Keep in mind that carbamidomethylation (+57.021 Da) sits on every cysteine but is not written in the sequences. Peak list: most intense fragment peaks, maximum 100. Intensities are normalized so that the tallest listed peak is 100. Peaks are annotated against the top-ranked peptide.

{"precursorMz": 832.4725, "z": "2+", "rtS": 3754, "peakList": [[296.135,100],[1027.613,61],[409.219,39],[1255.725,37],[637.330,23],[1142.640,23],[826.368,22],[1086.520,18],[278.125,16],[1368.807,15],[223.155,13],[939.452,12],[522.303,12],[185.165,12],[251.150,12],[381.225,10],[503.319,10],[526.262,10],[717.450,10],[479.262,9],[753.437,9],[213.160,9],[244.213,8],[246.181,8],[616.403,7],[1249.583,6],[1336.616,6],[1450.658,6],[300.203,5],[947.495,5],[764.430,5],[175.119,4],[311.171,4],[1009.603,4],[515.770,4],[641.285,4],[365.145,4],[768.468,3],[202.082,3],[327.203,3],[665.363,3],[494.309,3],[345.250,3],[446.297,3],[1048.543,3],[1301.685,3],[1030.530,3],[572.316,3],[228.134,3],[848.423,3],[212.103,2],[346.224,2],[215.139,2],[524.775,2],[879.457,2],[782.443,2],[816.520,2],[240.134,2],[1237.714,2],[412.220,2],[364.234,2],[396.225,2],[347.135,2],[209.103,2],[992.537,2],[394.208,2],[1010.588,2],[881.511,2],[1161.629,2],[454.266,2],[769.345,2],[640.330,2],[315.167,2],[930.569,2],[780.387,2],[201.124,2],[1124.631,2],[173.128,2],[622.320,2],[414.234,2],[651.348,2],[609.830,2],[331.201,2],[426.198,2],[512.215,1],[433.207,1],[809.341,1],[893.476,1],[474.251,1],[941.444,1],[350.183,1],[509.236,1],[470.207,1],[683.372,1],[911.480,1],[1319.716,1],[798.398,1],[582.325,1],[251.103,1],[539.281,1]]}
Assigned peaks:
- 173.128: internal VT-28
- 201.124: internal VT
- 209.103: internal AH
- 212.103: internal PN
- 215.139: internal TL
- 223.155: internal HI-28
- 246.181: y2
- 251.150: internal HI
- 278.125: b3-18
- 296.135: b3
- 311.171: internal PNV
- 315.167: internal NVT
- 345.250: y3
- 364.234: internal HIL
- 381.225: a4
- 409.219: b4
- 412.220: internal PNVT
- 426.198: internal DPNV
- 446.297: y4
- 474.251: b9^2+
- 479.262: internal HILD
- 494.309: a5
- 503.319: y5
- 515.770: b10-18^2+
- 522.303: b5
- 524.775: b10^2+
- 572.316: b11-18^2+
- 582.325: internal PNVTLG
- 609.830: b12^2+
- 616.403: y6
- 637.330: b6
- 651.348: b13-18^2+
- 717.450: y7
- 753.437: y14^2+
- 816.520: y8
- 848.423: b8
- 930.569: y9
- 947.495: b9
- 1009.603: y10-18
- 1010.588: y10-17
- 1027.613: y10
- 1030.530: b10-18
- 1048.543: b10
- 1124.631: y11-18
- 1142.640: y11
- 1161.629: b11
- 1237.714: y12-18
- 1255.725: y12
- 1301.685: b13-18
- 1368.807: y13
Candidate: SAHILDPNVTLGTVVK
Match confidence: 0.99
Could also be: none in contention
Elemental formula: C74H126N20O23
Intensity explained: 71%
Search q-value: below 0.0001
Source protein: PPi-type phosphoenolpyruvate carboxykinase 1 (PEPCK1, C4LY96)
Position in protein: 534-549
Neutral mass: 1662.930 Da
Order taken from the database: S1-A2, V15-K16
Further peaks fit a co-eluting peptide: VLNSYFIGQDSTYR (2+, m/z 831.91): y1 175.119, b2 213.160, b3 327.203, b4 414.234, y4 526.262, y5 641.285, y6 769.345, y7 826.368, y8 939.452, y9 1086.520, y10 1249.583, y11 1336.616, y12 1450.658

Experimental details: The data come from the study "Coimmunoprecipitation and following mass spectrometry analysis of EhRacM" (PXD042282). Sample: Entamoeba histolytica HM-1:IMSS. Sample conditions: strain: HM-1:IMSS; material: trophozoites; genotype: empty vector (pEhEx-HA mock); treatment: DSP crosslinking; medium: BIS medium; extract: anti-HA co-immunoprecipitation eluate. The protease here was trypsin. Data acquired on Orbitrap Fusion Lumos.